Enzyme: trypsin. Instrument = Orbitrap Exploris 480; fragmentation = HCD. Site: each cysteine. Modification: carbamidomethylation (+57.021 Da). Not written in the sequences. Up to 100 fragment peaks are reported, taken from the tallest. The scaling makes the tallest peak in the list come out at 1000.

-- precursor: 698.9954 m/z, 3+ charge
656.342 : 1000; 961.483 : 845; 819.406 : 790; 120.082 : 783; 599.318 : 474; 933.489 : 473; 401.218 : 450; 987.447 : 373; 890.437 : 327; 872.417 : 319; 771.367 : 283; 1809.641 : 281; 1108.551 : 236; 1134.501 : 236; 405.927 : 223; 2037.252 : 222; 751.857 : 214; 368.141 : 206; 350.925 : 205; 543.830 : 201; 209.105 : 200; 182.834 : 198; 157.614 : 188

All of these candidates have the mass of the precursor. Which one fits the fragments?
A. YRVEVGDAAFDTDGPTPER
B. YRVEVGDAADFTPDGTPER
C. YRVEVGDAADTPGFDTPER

Option A. Matches (b and y ions) = 10 for A, 7 for B and 5 for C.

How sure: 99%
What each peak is:
656.34: y6
961.48: b9
819.41: b7
120.08: imm F
599.32: y5
933.49: a9
401.22: y3
987.45: y9
890.44: b8
872.42: y8
771.37: y7
1108.55: b10